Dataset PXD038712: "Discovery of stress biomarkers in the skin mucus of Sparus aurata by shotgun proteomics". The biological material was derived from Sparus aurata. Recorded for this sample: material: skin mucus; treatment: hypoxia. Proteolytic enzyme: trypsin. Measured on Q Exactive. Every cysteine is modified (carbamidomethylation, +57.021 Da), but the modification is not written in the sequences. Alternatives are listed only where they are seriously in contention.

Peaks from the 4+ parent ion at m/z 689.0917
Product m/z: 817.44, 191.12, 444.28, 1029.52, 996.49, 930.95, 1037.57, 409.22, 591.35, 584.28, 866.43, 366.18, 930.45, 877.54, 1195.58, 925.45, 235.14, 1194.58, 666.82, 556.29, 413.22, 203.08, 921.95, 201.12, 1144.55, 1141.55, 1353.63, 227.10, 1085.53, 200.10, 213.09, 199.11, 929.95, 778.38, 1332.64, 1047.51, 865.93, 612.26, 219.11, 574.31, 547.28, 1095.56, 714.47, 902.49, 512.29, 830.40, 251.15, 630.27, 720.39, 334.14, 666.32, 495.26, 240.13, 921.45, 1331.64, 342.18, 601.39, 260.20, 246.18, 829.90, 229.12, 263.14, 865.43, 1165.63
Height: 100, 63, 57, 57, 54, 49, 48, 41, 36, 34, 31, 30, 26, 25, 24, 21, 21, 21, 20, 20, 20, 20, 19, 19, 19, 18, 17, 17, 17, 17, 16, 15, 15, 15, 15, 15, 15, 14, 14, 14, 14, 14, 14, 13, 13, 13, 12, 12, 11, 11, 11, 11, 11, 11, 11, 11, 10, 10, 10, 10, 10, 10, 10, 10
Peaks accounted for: 817.44 = y7 | 191.12 = a2 | 444.28 = y4 | 1029.52 = y9 | 996.49 = b9 | 409.22 = y7++ | 591.35 = y5 | 584.28 = b5 | 366.18 = DLH internal | 925.45 = b8 | 556.29 = a5 | 413.22 = PPFA internal | 201.12 = TV internal | 1144.55 = y10 | 227.10 = PE internal | 1085.53 = y19++ | 213.09 = DP internal | 199.11 = PT internal | 778.38 = b7 | 1332.64 = y23-H2O++ | 219.11 = b2 | 1095.56 = b10 | 512.29 = PPFAV internal | 830.40 = y14++ isotope | 251.15 = LH internal | 720.39 = y6 | 334.14 = b3 | 342.18 = PPF internal | 246.18 = y2 | 829.90 = y14++ | 229.12 = DL internal
Suggested sequence: AFDLHPPFAVEEQKDPDPEFPTVK [confident, 99%]
Modified residues: none | Molecular formula: C128H185N29O39 | Calculated monoisotopic mass: 2752.3384 Da | Error: -0.3 ppm | Explained intensity: 58% | Bond coverage: 14 of 23 | Protein: Phosphoglucomutase 2 (PGM2, A0A671TY70) | Protein positions: 284-307 | Measured neutral mass: 2752.338 Da | Order not fixed by the main ion series: A1-F2, L4-H5, E11-K14, P16-D17, P21-T22, V23-K24